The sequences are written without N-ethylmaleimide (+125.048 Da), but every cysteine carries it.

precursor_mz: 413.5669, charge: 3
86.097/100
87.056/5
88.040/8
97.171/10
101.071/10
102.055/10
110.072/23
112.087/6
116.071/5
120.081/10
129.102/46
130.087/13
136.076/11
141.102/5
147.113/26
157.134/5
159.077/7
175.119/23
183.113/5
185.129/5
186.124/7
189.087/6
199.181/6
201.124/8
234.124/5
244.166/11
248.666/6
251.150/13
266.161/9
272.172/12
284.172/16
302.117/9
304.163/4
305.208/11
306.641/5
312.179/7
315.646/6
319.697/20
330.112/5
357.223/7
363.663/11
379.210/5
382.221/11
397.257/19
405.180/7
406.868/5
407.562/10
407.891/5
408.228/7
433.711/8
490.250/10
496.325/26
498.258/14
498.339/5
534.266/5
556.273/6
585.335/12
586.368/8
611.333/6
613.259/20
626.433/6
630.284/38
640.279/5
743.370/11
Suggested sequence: QRTEDIVLHK - secure
Monoisotopic mass: 1237.6779 Da
Precursor mass error: +0.8 ppm
Share of listed intensity explained: 58%
Backbone bonds with an ion: 5 of 9
Source protein: Serine/threonine-protein kinase Smg1 (nonC, Q70PP2)
Position in protein: 1181-1190
Taxon: Drosophila melanogaster
Order taken from the database: Q1-D5
Fragment assignments:
- y1, 147.113
- y2, 284.172
- y3, 397.257
- y4, 496.325
- y4++, 248.666
- y5++, 305.208
- b5, 630.284
- b5++, 315.646
- b6, 743.370
- y1-H2O, 129.102
- y1-NH3, 130.087
- y2-H2O, 266.161
- b5-NH3, 613.259
- b5-H2O++, 306.641
- a1, 101.071
- precursor-H2O+++, 407.562
- precursor-NH3+++, 407.891
- internal-LH, 251.150
- imm(L/I), 86.097
- imm(D), 88.040
- imm(E), 102.055
- imm(H), 110.072
- imm(R-NH3), 112.087
- precursor-NH3+++ iso1, 408.228

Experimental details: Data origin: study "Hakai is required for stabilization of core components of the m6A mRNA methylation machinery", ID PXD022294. Species: Drosophila melanogaster. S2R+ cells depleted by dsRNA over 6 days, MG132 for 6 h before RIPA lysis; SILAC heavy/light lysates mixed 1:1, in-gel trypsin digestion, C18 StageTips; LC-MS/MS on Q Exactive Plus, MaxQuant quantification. Conditions of this sample: strain: S2R+; material: cells; genotype: control knockdown (lacZ dsRNA). Enzyme: trypsin. Instrument: Q Exactive Plus; fragmentation: HCD.